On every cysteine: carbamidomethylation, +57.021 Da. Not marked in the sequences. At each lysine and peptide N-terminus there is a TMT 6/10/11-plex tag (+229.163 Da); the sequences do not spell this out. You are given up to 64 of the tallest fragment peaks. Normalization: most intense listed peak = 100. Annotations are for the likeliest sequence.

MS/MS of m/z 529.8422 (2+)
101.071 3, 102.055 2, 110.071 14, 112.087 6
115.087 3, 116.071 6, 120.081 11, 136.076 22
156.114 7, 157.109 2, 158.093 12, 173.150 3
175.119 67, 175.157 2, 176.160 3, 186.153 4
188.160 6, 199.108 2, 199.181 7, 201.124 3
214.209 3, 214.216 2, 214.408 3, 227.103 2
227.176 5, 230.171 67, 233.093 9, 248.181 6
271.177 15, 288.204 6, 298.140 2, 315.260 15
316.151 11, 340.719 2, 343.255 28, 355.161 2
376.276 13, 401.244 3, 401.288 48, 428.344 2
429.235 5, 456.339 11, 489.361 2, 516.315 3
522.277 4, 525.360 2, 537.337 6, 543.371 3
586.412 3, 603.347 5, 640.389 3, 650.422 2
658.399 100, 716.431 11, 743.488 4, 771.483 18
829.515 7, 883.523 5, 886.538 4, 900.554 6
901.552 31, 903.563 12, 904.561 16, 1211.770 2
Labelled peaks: imm R-NH3 = 112.087, y_1-H2O = 157.109, y_1-NH3 = 158.093, y_1 = 175.119, int. II-CO = 199.181, int. IS = 201.124, int. II = 227.176, whole tag = 230.171, y_2-NH3 = 271.177, y_2 = 288.204, int. ISD-H2O = 298.140, a_1 = 315.260, int. ISD = 316.151, b_1 = 343.255, y_3 = 401.288, a_2 = 428.344, int. ISDI = 429.235, b_2 = 456.339, y_4 = 516.315, b_3-H2O = 525.360, b_3 = 543.371, y_5 = 603.347, b_4-H2O = 640.389, b_4 = 658.399, y_6 = 716.431, a_5 = 743.488, b_5 = 771.483
Match: LISDIIR
Reliability: 85%
Lower-ranked matches: IISDLIR (10%)
I/L variants: identical fragment masses.
Mods: only the fixed ones
Molecular formula: C45[13C]4H88N11[15N]O13
Monoisotopic mass: 1057.6698 Da
Precursor error: +0.0 ppm
Backbone bonds with an ion: 6 of 6

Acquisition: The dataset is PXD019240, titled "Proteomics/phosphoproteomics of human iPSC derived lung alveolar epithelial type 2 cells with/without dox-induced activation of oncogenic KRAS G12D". The sample under study is from Homo sapiens. Sample details: strain: iPSC line with NKX2-1 GFP and SFTPC tdTomato reporters; material: iPSC-derived alveolar epithelial type 2 cells; genotype: doxycycline-inducible KRAS G12D in AAVS1; extract: whole proteome; tmt mix: doxycycline vs vehicle. Protease for the digest: trypsin. Instrument = Q Exactive HF-X. These are deconvoluted peaks, so an ion of higher charge, the precursor included, can appear at its 1+ m/z.